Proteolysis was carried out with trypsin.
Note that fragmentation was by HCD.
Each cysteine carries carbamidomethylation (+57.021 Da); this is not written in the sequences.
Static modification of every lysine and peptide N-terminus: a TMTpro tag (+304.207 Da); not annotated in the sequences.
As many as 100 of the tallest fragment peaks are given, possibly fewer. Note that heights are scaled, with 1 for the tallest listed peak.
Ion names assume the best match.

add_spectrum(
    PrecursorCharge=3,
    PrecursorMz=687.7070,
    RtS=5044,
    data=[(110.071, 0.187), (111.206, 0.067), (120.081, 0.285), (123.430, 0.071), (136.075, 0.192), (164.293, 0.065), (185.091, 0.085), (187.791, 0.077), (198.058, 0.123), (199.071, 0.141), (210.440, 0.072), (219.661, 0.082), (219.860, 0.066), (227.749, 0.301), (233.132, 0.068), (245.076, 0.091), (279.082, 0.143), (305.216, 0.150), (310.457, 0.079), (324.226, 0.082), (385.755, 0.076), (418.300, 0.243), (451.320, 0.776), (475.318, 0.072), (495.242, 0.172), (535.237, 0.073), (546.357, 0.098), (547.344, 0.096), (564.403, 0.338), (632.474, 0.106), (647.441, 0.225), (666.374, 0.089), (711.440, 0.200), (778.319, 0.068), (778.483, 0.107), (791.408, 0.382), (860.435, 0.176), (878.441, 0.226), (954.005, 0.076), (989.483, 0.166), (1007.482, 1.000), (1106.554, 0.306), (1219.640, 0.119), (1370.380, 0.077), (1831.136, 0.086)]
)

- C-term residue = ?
  Lysine, K.

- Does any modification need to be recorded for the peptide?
  Yes, the peptide has oxidation on M10.

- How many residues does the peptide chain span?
  It has 12 residues.

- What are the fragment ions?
  internal-ED at 245.076 | internal-MM[Oxidation] at 279.082 | cleaved tag at 305.216 | b1 at 418.300 | y1 at 451.320 | b2 at 547.344 | y2 at 564.403 | y3-CH4SO at 647.441 | precursor-CH4SO+++ at 666.374 | y3 at 711.440 | y4-CH4SO at 778.483 | b4 at 791.408 | b5-H2O at 860.435 | b5 at 878.441 | b6-H2O at 989.483 | b6 at 1007.482 | b7 at 1106.554 | b8 at 1219.640

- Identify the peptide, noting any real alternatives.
  IEEDSEVLMM[Oxidation]IK
Estimated probability: 0.95

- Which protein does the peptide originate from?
  Protein CutA (CUTA, O60888), residues 113 to 124.

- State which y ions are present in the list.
  y1, y2 and y3.

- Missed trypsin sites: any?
  Count: 0.